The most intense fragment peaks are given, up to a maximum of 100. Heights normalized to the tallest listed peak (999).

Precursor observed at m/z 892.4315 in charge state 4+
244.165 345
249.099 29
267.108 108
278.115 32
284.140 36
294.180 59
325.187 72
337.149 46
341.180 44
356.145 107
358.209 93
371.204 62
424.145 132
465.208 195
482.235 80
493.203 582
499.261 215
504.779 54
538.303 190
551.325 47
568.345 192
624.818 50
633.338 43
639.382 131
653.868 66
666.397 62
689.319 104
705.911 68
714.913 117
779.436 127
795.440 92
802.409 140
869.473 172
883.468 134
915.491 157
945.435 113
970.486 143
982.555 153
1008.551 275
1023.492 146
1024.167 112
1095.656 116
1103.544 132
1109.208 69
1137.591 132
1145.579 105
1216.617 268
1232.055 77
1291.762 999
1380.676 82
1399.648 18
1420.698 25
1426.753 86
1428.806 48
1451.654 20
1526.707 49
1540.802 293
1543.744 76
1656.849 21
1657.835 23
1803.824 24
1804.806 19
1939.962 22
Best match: NQKQPEEEAENTKTPWLYDQEGGVEKPFFK - 0.90
Mods: none
Elemental formula: C160H236N40O53
Calculated mass: 3565.7001 Da
Intensity explained: 25%
Bond coverage: 12 of 29
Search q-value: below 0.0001
From protein: Pericentriolar material 1 protein (Pcm1, Q9R0L6)
Order taken from the database: N1-K3, P5-K13, P15-L17, D19-Q20, G22-V24, P27-F28, F29-K30
Matched peaks:
294.180,y2
538.303,y4
666.397,y5
795.440,y6
1008.551,y9
504.779,y9^2
1137.591,y10
1380.676,y12
1543.744,y13
1939.962,y16
970.486,y16^2
1023.492,y26^3
371.204,b3
499.261,b4
1526.707,b13
325.187,y5-NH3^2
624.818,y11-NH3^2
482.235,b4-NH3
356.145,internal-PEE

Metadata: The analysed material came from Mus musculus. Recorded for this sample: material: nuclear extract; extract: GFP-trap immunoprecipitate. Digested with trypsin. Acquisition details: instrument Q Exactive HF-X, fragmentation HCD.